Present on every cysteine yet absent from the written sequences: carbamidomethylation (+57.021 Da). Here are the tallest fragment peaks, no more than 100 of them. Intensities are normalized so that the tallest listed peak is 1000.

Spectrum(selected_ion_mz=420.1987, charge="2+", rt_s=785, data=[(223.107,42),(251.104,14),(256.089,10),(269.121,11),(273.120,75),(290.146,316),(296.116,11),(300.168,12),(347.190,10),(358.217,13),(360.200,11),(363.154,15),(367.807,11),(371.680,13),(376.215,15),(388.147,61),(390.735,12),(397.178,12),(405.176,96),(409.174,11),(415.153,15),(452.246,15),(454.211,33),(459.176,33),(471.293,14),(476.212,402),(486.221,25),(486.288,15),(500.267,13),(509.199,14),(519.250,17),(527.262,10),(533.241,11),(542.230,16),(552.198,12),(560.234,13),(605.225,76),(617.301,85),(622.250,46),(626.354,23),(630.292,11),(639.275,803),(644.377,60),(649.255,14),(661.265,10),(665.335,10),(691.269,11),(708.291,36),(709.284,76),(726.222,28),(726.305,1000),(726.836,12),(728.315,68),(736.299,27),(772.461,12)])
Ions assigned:
y2	290.146
y3	405.176
y4	476.212
y5	639.275
y6	726.305
y2-17	273.120
y3-17	388.147
y5-17	622.250
y6-18	708.291
y6-17	709.284
int. SY-28	223.107
int. SY	251.104
Interpretation: LSYADDR
ID confidence: 0.99
PTMs: none | Backbone bonds with an ion: 5 of 6 | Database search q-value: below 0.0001 | Stretches of unproven order: D6-R7

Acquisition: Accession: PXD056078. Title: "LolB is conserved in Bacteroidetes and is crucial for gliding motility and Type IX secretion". This one is from Flavobacterium johnsoniae. Proteolysis: trypsin. Recorded on timsTOF Pro.